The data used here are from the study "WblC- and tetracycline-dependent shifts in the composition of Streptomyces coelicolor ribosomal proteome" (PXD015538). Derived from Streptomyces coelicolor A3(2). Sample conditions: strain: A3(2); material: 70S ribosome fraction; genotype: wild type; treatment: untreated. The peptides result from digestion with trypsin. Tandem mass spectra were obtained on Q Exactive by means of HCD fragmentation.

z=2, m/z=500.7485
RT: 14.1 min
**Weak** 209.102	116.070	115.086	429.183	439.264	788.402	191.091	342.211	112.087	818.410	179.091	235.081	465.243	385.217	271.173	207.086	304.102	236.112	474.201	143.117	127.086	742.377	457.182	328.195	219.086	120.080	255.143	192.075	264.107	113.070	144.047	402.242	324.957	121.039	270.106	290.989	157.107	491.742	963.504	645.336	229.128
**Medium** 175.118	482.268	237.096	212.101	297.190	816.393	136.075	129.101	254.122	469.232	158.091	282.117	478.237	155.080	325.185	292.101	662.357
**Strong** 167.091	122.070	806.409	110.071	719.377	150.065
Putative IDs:
1) [+57.0215]-HSGYPGGLR (favoured, 65%)
2) H[+57.0215]SGYPGGLR (outside chance, 20%)
Organism: Streptomyces coelicolor | Precursor neutral mass: 999.482 Da
Annotation for the leading candidate: imm. H = 110.071; imm. R-17 = 112.087; int PG-28 = 127.086; imm. Y = 136.075; int PG = 155.080; y1-18 = 157.107; y1-17 = 158.091; a1 = 167.091; y1 = 175.118; int PGG = 212.101; a2 = 254.122; b2-18 = 264.107; y2-17 = 271.173; b2 = 282.117; int PGGL = 325.185; y3-17 = 328.195; y4-17 = 385.217; y4 = 402.242; y5-17 = 482.268; precursor-18^2 = 491.742; y6-17 = 645.336; y6 = 662.357; y7 = 719.377; y8-18 = 788.402; y8 = 806.409